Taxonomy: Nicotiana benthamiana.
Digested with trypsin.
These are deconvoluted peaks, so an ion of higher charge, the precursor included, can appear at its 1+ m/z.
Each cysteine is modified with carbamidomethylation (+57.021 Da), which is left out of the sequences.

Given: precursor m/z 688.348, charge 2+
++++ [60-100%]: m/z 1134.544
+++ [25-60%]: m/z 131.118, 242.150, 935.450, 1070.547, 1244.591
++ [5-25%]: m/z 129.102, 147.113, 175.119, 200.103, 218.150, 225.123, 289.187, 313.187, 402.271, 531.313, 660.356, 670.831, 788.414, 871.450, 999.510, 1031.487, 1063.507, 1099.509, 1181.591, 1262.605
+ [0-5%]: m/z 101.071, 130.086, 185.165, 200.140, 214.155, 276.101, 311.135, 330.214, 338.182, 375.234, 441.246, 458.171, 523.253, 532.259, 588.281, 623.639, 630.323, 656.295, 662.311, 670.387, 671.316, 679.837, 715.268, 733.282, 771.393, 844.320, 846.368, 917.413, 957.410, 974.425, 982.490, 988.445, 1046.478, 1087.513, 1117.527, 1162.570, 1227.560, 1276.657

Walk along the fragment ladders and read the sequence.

The precursor appears at m/z 688.348 with charge 2+; its neutral mass is 1374.681 Da.

y series from the C-terminal end, starting value H2O + H+ (19.018):
y1 147.113: +128.095 = K
y2 218.150: +71.037 = A
y3 289.187: +71.037 = A
y4 402.271: +113.084 = L/I
y5 531.313: +129.042 = E
y6 660.356: +129.043 = E
y7 788.414: +128.058 = Q
y8 935.450: +147.036 = M(+15.99)
y9 1063.507: +128.057 = Q
y10 1134.544: +71.037 = A
y11 1262.605: +128.061 = Q
Subtract the last y ion from the whole peptide (MH+): 113.08 = L/I

From a start of one proton (1.007), the b ions read from the N-terminal end:
b2 242.150: +241.143 = tentatively L/I + Q, order unknown
b3 313.187: +71.037 = A
b4 441.246: +128.059 = Q
b5 588.281: +147.035 = M(+15.99)
b ion 974.425: +386.144 = a gap that this step does not resolve
b ion 1087.513: +113.088 = L/I
What remains between the final b ion and the whole peptide (MH+, less water)? 270.17 = a gap that this step does not resolve

With a calculated mass of 1374.681 Da, IQAQM(ox)QEEIAAK is the matched peptide. The masses do not tell L from I, so that choice is not read from the ladders.

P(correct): 99%
Annotated peaks: 101.071 [immonium Q], 129.102 [y1-H2O], 130.086 [y1-NH3], 147.113 [y1], 200.103 [int(QA)], 200.140 [y2-H2O], 214.155 [a2], 218.150 [y2], 225.123 [b2-NH3], 242.150 [b2], 276.101 [int(QM(ox))], 289.187 [y3], 313.187 [b3], 402.271 [y4], 441.246 [b4], 523.253 [y9-H2O²⁺], 531.313 [y5], 532.259 [y9²⁺], 588.281 [b5], 660.356 [y6], 679.837 [prec-NH3²⁺], 771.393 [y7-NH3], 788.414 [y7], 871.450 [y8-CH4SO], 935.450 [y8], 974.425 [b8], 999.510 [y9-CH4SO], 1046.478 [y9-NH3], 1063.507 [y9], 1070.547 [y10-CH4SO], 1087.513 [b9], 1117.527 [y10-NH3], 1134.544 [y10], 1244.591 [y11-H2O], 1262.605 [y11]